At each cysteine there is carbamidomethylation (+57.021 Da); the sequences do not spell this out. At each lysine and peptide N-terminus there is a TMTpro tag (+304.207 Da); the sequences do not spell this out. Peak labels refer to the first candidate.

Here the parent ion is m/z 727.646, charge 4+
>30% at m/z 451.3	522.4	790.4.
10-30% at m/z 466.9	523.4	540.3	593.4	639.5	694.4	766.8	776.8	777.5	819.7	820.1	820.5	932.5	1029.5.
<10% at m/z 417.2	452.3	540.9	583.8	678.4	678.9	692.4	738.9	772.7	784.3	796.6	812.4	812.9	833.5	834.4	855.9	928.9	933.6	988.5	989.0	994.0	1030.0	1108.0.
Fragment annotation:
451.3 y1
522.4 y2
593.4 y3
694.4 y4
678.4 y11++
988.5 y16++
833.5 b5
932.5 b6
466.9 b6++
540.3 b7++
583.8 b8++
776.8 b11++
812.4 b12++
855.9 b13++
994.0 b15++
1030.0 b16++
1108.0 b18++
692.4 a4
452.3 y1 M+1
523.4 y2 M+1
834.4 b5 M+1
933.6 b6 M+1
Top hit: NVSDLVFSEQEASYLAGVTAAK
Reliability: 90%
Also possible: n/a
Intensity explained: 55%
Backbone bonds with an ion: 13 of 21
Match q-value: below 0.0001
Protein: Nucleoside ABC transporter, periplasmic nucleoside-binding protein (KY5_5018, A0A291QET9)
Location: 139-160

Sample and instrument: The biological source of the sample is Streptomyces formicae. Sample details: material: whole-cell biomass; medium: SFM agar; time: 5 days growth. The proteins had been digested by trypsin. The peptide ions were fragmented by CID; the mass spectrometer was Orbitrap Eclipse. Fragment masses are of low resolution, good to about 0.5 m/z.